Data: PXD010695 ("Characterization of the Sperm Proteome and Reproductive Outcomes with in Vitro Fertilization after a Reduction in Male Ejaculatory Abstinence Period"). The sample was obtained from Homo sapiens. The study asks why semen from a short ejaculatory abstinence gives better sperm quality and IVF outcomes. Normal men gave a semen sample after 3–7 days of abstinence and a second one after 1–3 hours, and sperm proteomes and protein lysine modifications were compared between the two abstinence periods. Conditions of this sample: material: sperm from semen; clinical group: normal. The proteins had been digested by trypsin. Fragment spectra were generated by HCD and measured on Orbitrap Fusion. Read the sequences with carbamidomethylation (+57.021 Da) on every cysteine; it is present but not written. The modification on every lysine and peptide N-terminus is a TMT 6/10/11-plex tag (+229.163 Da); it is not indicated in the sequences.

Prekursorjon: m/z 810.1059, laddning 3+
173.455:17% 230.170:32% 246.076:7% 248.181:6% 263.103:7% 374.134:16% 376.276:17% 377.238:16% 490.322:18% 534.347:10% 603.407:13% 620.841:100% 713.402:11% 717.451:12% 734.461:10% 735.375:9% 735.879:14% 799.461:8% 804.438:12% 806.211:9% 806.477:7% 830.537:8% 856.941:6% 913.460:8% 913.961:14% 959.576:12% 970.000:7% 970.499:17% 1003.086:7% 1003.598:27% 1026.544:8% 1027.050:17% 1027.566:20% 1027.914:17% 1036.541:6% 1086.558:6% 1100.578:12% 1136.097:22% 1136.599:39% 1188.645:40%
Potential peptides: {"FLINLEGGDIREESSYK": 0.99}
Mods: only the fixed ones | Formula: C103[13C]8H176N24[15N]2O34 | Calculated monoisotopic mass: 2427.3051 Da | Precursor mass error: -3.8 ppm | Matched intensity: 57% | Cleavages seen: 9 of 16 | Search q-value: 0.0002 | From protein: Isoleucine--tRNA ligase, mitochondrial (IARS2, Q9NSE4) | Taxon: Homo sapiens
Interpreted peaks:
y8++	620.841
b9	1188.645
tag ion	230.170
b2	490.322
y1	376.276
y16++ iso1	1027.050
b1	377.238
y14++ iso1	913.961
y11++ iso1	735.879
b3	603.407
p-NH3+++	804.438
b6	959.576
b4	717.451
y4	713.402
y11++	735.375
y14++	913.460
y16++	1026.544
b5	830.537
y15++	970.000